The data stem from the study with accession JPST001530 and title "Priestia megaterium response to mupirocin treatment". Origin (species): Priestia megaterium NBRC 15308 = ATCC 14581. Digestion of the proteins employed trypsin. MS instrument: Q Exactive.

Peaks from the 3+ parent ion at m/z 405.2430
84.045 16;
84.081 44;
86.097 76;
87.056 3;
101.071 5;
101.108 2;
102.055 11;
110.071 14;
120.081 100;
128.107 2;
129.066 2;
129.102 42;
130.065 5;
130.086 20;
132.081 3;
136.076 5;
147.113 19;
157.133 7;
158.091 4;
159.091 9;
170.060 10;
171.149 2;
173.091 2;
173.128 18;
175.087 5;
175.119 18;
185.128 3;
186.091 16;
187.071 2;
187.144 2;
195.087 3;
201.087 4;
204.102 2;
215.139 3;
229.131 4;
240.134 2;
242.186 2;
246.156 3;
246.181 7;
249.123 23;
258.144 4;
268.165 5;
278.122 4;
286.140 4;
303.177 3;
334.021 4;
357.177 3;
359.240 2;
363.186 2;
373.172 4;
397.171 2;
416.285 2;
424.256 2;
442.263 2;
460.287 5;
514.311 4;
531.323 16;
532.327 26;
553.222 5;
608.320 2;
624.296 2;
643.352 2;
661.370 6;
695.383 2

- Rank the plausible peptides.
  LKAEIQDAVVK (99%)

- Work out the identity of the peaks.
  * 84.05 = immonium E-H2O
* 84.08 = immonium K-NH3
* 86.10 = immonium L/I
* 101.07 = immonium Q
* 101.11 = immonium K
* 102.06 = immonium E
* 129.10 = y1-H2O
* 130.09 = y1-NH3
* 147.11 = y1
* 173.13 = y3 2+
* 242.19 = b2
* 246.18 = y2
* 286.14 = int(DAV)
* 357.18 = int(IQD)
* 416.29 = y4
* 424.26 = b4-H2O
* 442.26 = b4

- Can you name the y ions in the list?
  y1, y2, y3 and y4.